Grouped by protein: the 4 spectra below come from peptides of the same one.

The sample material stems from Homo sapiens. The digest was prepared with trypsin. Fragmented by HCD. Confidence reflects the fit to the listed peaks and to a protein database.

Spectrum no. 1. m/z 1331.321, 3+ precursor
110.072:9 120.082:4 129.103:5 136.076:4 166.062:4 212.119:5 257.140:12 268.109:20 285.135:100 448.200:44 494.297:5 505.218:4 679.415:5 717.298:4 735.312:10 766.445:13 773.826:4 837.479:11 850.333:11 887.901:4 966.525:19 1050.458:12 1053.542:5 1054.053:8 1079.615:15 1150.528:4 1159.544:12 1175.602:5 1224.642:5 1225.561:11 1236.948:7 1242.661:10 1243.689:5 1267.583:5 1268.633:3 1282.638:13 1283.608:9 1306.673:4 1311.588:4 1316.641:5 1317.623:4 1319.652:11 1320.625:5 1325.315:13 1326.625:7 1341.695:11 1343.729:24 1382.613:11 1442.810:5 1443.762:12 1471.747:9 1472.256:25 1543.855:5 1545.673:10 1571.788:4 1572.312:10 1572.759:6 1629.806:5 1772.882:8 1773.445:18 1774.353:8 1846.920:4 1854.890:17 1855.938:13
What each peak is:
494.297  y4
679.415  y6 +GK
766.445  y7 +S
837.479  y8 +A
966.525  y9 +E
1079.615  y10 +I
1242.661  y11 +Y
1343.729  y12 +T
1442.810  y13 +V
1543.855  y14 +T
1053.542  y19^2
1471.747  y27^2
1571.788  y29^2 +SL
1772.882  y33^2
285.135  b2 +FH
448.200  b3 +Y
505.218  b4 +G
735.312  b6 +TE
850.333  b7 +D
1050.458  b9 +SL
1311.588  b12 +GGF
1382.613  b13 +A
1545.673  b14 +Y
1159.544  b21^2
129.103  y1-H2O
1224.642  y11-H2O
717.298  b6-H2O
1150.528  b21-H2O^2
257.140  a2
1325.315  precursor-H2O^3
110.072  Imm-H
120.082  Imm-F
136.076  Imm-Y
1472.256  y27^2+i
Potential peptides:
#1 FHYGTEDSLGGFAYVEISSKEMTVTYIEASGKSLFK 99%

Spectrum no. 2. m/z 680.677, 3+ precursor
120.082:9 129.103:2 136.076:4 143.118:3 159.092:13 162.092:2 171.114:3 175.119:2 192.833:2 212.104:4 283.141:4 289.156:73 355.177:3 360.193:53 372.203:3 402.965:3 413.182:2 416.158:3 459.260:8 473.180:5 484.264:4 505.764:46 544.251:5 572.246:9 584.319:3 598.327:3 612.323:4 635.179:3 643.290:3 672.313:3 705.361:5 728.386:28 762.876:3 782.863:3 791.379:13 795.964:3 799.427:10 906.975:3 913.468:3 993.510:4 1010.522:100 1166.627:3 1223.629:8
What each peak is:
175.119  y1 +R
484.264  y4 +HTA
728.386  y6 +PF
799.427  y7 +A
913.468  y8 +N
1010.522  y9 +P
505.764  y9^2
1223.629  y12 +GGV
612.323  y12^2
705.361  y13^2 +W
762.876  y14^2 +D
791.379  y15^2 +G
289.156  b2 +(ac)-FV
360.193  b3 +A
459.260  b4 +V
782.863  y15-NH3^2
162.092  a1
143.118  internal VA-CO
171.114  internal VA
212.104  internal PN
283.141  internal PNA
416.158  internal GDWG
120.082  Imm-F
159.092  Imm-W
Potential peptides:
#1 (ac)-FVAVGDWGGVPNAPFHTAR 99%

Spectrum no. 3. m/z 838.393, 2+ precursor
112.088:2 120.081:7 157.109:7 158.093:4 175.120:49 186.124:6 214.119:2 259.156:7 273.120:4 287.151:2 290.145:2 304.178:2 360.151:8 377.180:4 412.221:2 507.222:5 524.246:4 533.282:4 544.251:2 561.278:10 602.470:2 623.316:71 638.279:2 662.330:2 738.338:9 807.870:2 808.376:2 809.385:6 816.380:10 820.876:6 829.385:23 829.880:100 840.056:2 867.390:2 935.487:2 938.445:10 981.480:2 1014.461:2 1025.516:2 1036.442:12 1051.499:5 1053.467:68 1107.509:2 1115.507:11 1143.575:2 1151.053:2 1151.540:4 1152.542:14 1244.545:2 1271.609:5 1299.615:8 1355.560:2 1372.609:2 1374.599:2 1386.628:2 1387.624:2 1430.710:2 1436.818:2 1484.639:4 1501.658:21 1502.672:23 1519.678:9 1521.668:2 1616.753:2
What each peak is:
175.120  y1 +R
290.145  y2 +D
377.180  y3 +S
524.246  y4 +F
623.316  y5 +V
738.338  y6 +D
867.390  y7 +E
1014.461  y8 +F
1115.507  y9 +T
1244.545  y10 +E
1372.609  y11 +Q
1519.678  y12 +F
304.178  b2 +RF
561.278  b4 +QE
662.330  b5 +T
809.385  b6 +F
938.445  b7 +E
1053.467  b8 +D
1152.542  b9 +V
1299.615  b10 +F
1386.628  b11 +S
1501.658  b12 +D
157.109  y1-H2O
158.093  y1-NH3
273.120  y2-NH3
360.151  y3-NH3
507.222  y4-NH3
1355.560  y11-NH3
1502.672  y12-NH3
287.151  b2-NH3
544.251  b4-NH3
1036.442  b8-NH3
1484.639  b12-NH3
533.282  a4
1271.609  a10
829.385  precursor-H2O^2
829.880  precursor-NH3^2
112.088  Imm-R-NH3
120.081  Imm-F
1387.624  b11+i
Potential peptides:
#1 RFQETFEDVFSDR 99%

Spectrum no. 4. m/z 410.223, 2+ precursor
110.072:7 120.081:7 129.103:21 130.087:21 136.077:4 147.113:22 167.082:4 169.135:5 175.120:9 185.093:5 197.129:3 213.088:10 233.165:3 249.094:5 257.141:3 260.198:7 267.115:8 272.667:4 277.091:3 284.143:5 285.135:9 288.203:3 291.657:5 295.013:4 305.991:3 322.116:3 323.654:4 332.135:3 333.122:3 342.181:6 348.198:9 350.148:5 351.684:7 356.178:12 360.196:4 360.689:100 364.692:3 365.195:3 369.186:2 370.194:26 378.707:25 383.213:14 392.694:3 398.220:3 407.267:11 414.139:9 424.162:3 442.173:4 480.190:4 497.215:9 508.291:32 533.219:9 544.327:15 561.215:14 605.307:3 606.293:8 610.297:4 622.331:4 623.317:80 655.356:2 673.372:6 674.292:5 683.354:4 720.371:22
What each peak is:
175.120  y1 +R
288.203  y2 +L
508.291  y4 +GY
623.317  y5 +N(deam)
720.371  y6 +P
360.689  y6^2
197.129  b2 +VP
606.293  y5-NH3
169.135  a2
185.093  internal PN(deam)-CO
213.088  internal PN(deam)
136.077  Imm-Y
Potential peptides:
#1 VPN(deam)GYLR 99%

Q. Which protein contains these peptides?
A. Tartrate-resistant acid phosphatase type 5 (ACP5, P13686).

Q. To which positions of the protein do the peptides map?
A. FVAVGDWGGVPNAPFHTAR (28-46), RFQETFEDVFSDR (85-97), VPNGYLR (274-280), FHYGTEDSLGGFAYVEISSKEMTVTYIEASGKSLFK (281-316).

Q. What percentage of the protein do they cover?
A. The protein has 325 residues and they cover 75 of them (23%).